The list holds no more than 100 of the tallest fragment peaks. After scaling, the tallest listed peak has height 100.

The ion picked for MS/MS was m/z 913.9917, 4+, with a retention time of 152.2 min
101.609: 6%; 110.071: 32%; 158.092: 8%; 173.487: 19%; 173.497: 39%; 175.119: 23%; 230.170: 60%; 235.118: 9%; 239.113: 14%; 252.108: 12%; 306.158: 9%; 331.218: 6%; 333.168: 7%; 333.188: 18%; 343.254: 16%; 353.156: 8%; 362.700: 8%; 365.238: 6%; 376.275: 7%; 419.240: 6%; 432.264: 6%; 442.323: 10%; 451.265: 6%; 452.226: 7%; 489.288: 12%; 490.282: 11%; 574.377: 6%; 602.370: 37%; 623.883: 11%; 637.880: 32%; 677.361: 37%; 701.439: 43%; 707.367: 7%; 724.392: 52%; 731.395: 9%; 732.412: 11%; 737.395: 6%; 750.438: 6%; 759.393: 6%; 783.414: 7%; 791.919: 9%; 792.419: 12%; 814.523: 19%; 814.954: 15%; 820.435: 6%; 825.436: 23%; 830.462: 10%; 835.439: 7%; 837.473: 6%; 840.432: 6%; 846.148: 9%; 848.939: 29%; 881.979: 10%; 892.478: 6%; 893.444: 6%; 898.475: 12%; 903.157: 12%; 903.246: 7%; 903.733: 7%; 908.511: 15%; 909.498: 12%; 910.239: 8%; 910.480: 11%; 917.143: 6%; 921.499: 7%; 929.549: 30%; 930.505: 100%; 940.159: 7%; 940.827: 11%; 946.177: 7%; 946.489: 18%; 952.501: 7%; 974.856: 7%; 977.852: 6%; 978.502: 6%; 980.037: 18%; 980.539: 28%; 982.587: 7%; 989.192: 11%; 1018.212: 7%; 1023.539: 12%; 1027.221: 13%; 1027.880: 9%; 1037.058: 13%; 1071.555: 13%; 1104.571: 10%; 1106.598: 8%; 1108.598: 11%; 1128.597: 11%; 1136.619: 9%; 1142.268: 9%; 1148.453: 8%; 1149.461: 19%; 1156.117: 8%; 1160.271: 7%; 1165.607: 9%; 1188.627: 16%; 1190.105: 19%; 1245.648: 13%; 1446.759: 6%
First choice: [TMT6plex]-LVC[Carbamidomethyl]EVSK[TMT6plex]PGAEVTWYK[TMT6plex]GDEEIIETGR - good, 90%
Theoretical neutral mass: 3651.9427 Da | Mass error: -1.4 ppm | Cleavages seen: 12 of 25 | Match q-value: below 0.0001 | Precursor neutral mass: 3651.938 Da | Order not shown by the fragments: C3-E4, S6-K7, P8-A10, V12-D18, I21-E23, T24-G25
Peak labels:
158.092  y(1)-NH3+
175.119  y(1)+
230.170  intact tag
333.188  y(3)+
343.254  b(1)+
442.323  b(2)+
637.880  b(7)++
731.395  b(4)+
750.438  b(10)++
814.954  b(11)++
830.462  b(5)+
903.157  b(18)+++
909.498  precursor-H2O++++
946.177  b(19)+++
946.489  y(8)+
974.856  y(22)+++
989.192  b(20)+++
1160.271  b(25)+++
1190.105  y(19)++

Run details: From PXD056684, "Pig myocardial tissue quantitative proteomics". organism=Sus scrofa domesticus. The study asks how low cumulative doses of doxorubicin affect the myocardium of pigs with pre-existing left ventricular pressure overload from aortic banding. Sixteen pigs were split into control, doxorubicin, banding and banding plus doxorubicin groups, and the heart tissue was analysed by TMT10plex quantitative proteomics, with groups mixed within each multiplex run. Sample details: strain: Large White; material: myocardial tissue. Digest: trypsin. Acquisition: HCD on Orbitrap Fusion.